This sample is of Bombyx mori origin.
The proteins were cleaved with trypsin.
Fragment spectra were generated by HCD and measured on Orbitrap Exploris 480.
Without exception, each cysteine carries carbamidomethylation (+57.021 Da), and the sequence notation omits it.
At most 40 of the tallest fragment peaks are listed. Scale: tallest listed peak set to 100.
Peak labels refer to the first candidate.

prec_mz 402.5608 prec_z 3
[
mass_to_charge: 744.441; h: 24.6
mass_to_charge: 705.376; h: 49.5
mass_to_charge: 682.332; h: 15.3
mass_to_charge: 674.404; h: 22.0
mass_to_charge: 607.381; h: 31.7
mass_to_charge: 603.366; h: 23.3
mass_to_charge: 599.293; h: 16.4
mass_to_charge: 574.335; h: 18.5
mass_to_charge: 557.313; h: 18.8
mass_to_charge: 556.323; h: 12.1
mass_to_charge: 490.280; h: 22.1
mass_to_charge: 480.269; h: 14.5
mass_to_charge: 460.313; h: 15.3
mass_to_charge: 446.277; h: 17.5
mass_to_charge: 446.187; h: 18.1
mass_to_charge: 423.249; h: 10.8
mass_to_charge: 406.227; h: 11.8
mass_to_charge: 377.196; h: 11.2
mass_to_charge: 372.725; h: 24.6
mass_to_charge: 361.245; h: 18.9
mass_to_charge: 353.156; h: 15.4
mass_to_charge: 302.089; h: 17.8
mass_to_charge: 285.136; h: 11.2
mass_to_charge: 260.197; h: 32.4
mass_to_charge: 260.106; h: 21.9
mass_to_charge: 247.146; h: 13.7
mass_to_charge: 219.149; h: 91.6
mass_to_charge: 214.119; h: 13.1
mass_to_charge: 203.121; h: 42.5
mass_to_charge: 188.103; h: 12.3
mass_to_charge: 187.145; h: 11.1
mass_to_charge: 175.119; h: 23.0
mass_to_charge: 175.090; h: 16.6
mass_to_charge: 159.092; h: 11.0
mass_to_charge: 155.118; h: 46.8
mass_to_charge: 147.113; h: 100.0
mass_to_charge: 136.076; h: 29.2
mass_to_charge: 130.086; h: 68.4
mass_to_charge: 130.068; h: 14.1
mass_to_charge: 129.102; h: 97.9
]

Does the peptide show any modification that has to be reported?
None to report.

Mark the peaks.
| m/z | ion |
|---|---|
| 147.11 | y1 |
| 260.20 | y2 |
| 361.25 | y3 |
| 460.31 | y4 |
| 607.38 | y5 |
| 744.44 | y6 |
| 372.73 | y6++ |
| 423.25 | y7++ |
| 480.27 | y8++ |
| 247.15 | b2 |
| 599.29 | b5 |
| 129.10 | y1-H2O |
| 130.09 | y1-NH3 |
| 219.15 | a2 |
| 214.12 | int. VN |
| 285.14 | int. HF |
| 353.16 | int. NTH |

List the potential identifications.
FVNTHFVTLK 0.99

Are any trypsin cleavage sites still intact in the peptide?
No missed sites.

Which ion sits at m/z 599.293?
m/z 599.293 is assigned as b5, that is, the first 5 residues (FVNTH), charge 1+.

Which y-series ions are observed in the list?
y1, y2, y3, y4, y5, y6, y7 and y8.

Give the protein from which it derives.
acid phosphatase (A0A8R2QTC4), residues 410 to 419.